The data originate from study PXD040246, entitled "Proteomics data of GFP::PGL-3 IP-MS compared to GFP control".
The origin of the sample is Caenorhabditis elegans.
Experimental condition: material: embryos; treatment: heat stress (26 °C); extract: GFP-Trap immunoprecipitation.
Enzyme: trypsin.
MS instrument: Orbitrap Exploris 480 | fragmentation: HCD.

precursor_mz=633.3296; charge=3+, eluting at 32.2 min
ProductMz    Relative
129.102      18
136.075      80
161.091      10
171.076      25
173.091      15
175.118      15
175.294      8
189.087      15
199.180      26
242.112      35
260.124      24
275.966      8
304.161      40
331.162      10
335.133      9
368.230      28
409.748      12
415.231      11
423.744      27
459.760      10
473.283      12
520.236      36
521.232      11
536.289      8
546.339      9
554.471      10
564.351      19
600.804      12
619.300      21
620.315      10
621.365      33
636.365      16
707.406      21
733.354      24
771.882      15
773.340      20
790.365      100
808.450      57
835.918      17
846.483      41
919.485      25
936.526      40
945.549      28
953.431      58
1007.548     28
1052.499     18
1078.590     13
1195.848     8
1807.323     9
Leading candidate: IIHTVGPQVYGNVTDER
Confidence: very high, 99%
Calculated monoisotopic mass: 1896.9694 Da | Precursor mass error: -1.3 ppm | Share of listed intensity explained: 55% | Bond coverage: 10 of 16 | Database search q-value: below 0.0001 | Source protein: Macro domain-containing protein (B0035.3, Q17432) | Neutral mass: 1896.967 Da | Residues the ladder does not order: I1-V5, P7-Q8, T14-D15
Peaks accounted for: 136.08 imm(Y), 175.12 y1, 199.18 a2, 304.16 y2, 335.13 internal YGN, 415.23 b8-NH3(2+), 423.74 b8(2+), 473.28 b9(2+), 520.24 y4, 546.34 b5-H2O, 564.35 b5, 619.30 y5, 621.37 b6, 733.35 y6, 773.34 y7-NH3, 790.37 y7, 846.48 b8, 945.55 b9, 953.43 y8, 1052.50 y9